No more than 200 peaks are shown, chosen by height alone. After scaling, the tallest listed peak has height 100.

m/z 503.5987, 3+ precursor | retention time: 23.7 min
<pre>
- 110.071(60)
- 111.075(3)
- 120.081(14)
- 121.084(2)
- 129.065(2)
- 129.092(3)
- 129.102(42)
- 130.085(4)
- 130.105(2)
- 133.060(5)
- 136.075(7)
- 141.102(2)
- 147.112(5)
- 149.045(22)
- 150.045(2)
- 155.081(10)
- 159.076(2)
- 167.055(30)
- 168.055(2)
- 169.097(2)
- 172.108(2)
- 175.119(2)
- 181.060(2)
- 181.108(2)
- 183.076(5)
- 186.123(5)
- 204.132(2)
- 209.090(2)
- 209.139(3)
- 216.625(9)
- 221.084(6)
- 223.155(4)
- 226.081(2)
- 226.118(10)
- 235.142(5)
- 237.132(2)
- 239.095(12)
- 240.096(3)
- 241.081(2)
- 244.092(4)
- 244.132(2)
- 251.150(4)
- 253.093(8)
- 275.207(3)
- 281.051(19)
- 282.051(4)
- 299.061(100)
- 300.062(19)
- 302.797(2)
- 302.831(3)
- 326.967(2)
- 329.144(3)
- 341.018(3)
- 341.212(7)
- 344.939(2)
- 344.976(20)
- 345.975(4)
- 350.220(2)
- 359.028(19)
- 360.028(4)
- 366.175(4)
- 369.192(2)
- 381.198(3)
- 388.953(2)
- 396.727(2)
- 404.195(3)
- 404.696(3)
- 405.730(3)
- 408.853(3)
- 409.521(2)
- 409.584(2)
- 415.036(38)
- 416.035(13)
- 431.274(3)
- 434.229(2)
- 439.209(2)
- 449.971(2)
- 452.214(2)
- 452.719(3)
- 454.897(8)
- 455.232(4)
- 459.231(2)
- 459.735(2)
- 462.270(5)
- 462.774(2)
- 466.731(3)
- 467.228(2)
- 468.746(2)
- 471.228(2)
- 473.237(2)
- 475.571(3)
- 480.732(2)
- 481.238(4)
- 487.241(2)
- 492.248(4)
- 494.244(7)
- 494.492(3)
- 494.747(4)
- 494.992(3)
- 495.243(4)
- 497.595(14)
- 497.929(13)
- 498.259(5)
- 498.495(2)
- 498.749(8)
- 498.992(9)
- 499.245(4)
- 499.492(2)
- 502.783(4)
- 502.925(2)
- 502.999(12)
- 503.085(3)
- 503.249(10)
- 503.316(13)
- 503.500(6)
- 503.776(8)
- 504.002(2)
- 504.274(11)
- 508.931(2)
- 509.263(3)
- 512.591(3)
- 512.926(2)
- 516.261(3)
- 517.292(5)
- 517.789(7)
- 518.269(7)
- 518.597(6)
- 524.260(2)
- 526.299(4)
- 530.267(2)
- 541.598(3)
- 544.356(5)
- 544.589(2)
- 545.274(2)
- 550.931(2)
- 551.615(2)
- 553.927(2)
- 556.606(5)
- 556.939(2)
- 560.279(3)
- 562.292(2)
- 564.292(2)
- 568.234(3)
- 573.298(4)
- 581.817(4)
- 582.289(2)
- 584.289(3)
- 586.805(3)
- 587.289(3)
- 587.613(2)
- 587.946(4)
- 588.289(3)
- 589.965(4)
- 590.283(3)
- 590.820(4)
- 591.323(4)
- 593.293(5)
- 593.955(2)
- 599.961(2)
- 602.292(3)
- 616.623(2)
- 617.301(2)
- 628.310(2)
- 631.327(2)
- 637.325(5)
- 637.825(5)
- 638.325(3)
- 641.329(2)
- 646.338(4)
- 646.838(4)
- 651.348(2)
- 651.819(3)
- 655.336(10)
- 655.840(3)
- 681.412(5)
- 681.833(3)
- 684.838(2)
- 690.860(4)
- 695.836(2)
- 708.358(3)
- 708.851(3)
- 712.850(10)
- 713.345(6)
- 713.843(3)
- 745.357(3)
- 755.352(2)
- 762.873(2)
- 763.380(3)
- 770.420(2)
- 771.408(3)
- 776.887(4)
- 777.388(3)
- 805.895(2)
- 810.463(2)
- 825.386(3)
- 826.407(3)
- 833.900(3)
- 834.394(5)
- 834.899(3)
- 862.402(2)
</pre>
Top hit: QAEEQIEHLQRK
How sure: confident
Modified residues: none; Molecular formula: C63H105N21O22; Error: -0.0 ppm; Matched intensity: 23%; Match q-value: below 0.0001; Taxon: Mus musculus; Neutral mass: 1507.774 Da
Identified fragments:
ion	m/z
Imm-H	110.07
Imm-H+i	111.08
y1-18	129.10
y1-17	130.09
y1-18+i	130.11
y1	147.11
a2	172.11
b2-17	183.08
b3	329.14
y5^2	341.21
y6-18^2	396.73
y6^2	405.73
y3	431.27
y7^2	462.27
y7^2+i	462.77
precursor-18^3	497.60
precursor-18^3+i	497.93
precursor-18^3+2i	498.26
y8-18^2	517.29
y8-17^2	517.79
y8^2	526.30
y4	544.36
b5-18	568.23
y9-18^2	581.82
y9^2	590.82
y9^2+i	591.32
y10-18^2	646.34
y10-18^2+i	646.84
y10^2	655.34
y10^2+i	655.84
y5	681.41
b11^2	681.83
y11^2	690.86
y6	810.46

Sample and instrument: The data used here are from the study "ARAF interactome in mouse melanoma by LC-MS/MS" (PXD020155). Biological source: Mus musculus. Sample conditions: strain: NRAS-mutated mouse melanoma cells; material: cultured melanoma cells; medium: HAM F-12 with 10% fetal bovine serum; extract: anti-ARAF immunoprecipitation, on-bead tryptic digest. Peptides were produced with trypsin as the protease. Instrument: Q Exactive HF-X (fragmentation by HCD).